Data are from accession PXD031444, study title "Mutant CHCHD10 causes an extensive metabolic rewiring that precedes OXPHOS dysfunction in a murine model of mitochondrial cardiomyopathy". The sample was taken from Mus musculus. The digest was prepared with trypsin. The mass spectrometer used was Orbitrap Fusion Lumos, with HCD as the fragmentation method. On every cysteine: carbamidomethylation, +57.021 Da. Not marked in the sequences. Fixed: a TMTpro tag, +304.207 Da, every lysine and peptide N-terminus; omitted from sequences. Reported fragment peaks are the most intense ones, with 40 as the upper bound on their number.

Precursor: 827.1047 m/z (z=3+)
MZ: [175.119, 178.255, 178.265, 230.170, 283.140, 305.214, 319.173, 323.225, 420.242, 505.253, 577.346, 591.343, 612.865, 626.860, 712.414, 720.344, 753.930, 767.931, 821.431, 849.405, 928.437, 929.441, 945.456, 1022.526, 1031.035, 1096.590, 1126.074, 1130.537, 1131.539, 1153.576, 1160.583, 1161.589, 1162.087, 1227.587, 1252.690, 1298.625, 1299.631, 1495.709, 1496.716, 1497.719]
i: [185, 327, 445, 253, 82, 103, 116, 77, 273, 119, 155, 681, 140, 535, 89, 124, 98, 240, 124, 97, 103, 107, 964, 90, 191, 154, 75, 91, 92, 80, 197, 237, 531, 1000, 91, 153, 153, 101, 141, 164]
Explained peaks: 175.119 (y1), 283.140 (PGQ internal), 305.214 (intact tag), 319.173 (y3), 420.242 (b1), 505.253 (y4), 591.343 (b5++), 626.860 (b6++), 720.344 (y6), 767.931 (b9++), 821.431 (precursor-NH3+++), 945.456 (y9), 1130.537 (y11), 1131.539 (y11 iso1), 1227.587 (y12), 1298.625 (y13), 1299.631 (y13 iso1)
Best match: DSKNQAPGQPGASQWGSR
Estimated confidence: 0.99
Mods: only the fixed ones; Chemical formula: C93[13C]14H169N29[15N]4O34; Calculated monoisotopic mass: 2478.2861 Da; Error: +2.5 ppm; Intensity explained: 56%; Bonds covered: 9 of 17; Protein: DAZ-associated protein 1 (Dazap1, Q9JII5); Position in protein: 192-209; Observed mass: 2478.292 Da